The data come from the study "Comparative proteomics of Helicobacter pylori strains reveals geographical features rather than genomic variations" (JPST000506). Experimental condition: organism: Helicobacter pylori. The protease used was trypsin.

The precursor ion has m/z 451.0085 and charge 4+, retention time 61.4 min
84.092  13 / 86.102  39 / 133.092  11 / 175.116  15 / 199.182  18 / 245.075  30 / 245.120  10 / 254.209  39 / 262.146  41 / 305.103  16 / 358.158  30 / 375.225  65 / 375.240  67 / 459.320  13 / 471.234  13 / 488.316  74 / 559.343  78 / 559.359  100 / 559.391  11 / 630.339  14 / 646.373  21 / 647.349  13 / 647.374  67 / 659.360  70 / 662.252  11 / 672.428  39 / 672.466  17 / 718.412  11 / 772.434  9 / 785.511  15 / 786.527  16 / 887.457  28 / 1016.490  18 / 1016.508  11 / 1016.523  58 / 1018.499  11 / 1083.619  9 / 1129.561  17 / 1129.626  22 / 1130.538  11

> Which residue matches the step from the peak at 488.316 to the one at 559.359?
The spacing comes out at 71.043. That corresponds to alanine (A), residue mass 71.037.

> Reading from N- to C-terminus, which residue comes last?
Arginine, written R.

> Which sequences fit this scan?
KLISC[Carbamidomethyl]GIDELLALISR
Probability correct: 99%

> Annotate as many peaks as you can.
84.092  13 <?> / 86.102  39 <?> / 133.092  11 <?> / 175.116  15 <y1> / 199.182  18 <?> / 245.075  30 <?> / 245.120  10 <y2-17> / 254.209  39 <?> / 262.146  41 <y2> / 305.103  16 <?> / 358.158  30 <IDE internal> / 375.225  65 <?> / 375.240  67 <y3> / 459.320  13 <?> / 471.234  13 <?> / 488.316  74 <y4> / 559.343  78 <?> / 559.359  100 <y5> / 559.391  11 <?> / 630.339  14 <?> / 646.373  21 <?> / 647.349  13 <?> / 647.374  67 <?> / 659.360  70 <b6> / 662.252  11 <?> / 672.428  39 <y6> / 672.466  17 <?> / 718.412  11 <?> / 772.434  9 <b7> / 785.511  15 <y7> / 786.527  16 <?> / 887.457  28 <b8> / 1016.490  18 <?> / 1016.508  11 <b9> / 1016.523  58 <?> / 1018.499  11 <?> / 1083.619  9 <?> / 1129.561  17 <?> / 1129.626  22 <?> / 1130.538  11 <?>

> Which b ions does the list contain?
b6, b7, b8 and b9.

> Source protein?
UPF0026 protein HP_0117 (HP_0117, P56080, Helicobacter pylori), residues 250 to 265.

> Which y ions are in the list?
y1, y2, y3, y4, y5, y6 and y7.

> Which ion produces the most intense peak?
The ion observed at m/z 559.359 is y5. It represents the last 5 residues (ALISR), charge 1+.